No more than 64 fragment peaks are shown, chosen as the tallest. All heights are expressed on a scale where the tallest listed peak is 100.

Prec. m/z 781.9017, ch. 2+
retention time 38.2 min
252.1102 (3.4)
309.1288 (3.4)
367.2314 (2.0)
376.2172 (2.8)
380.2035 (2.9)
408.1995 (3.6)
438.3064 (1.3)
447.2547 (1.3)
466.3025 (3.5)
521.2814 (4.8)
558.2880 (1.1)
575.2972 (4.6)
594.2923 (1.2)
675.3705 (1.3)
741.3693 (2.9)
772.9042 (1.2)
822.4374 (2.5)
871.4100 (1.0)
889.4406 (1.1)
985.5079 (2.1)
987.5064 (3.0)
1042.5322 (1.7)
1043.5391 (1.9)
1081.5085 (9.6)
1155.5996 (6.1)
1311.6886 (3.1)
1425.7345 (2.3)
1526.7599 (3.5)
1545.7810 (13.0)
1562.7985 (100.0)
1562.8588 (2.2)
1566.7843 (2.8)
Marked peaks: 252.1102 b2; 309.1288 b3; 376.2172 y4; 380.2035 a4; 408.1995 b4; 447.2547 y5; 521.2814 b5; 558.2880 y6-18; 594.2923 b11^2; 675.3705 y7; 741.3693 b7; 772.9042 precursor-18^2; 822.4374 y8; 871.4100 b8-17; 985.5079 y9; 987.5064 b9; 1042.5322 y10; 1043.5391 y10 M+1; 1155.5996 y11; 1311.6886 y13; 1425.7345 y14; 1562.7985 precursor
Top candidate: HNGVLGYFVEATAGK
Conf.: almost certain, 99%
Competing matches: none found
Error: -0.0 ppm
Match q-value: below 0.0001
From protein: DNA mismatch repair protein MutS (mutS, Q9AC54)
Order taken from the database: T12-K15

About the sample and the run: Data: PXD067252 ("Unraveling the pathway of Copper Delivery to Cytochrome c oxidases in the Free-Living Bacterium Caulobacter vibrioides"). organism=Caulobacter vibrioides NA1000. Proteolysis was carried out with trypsin. Mass spectrometer: timsTOF Pro.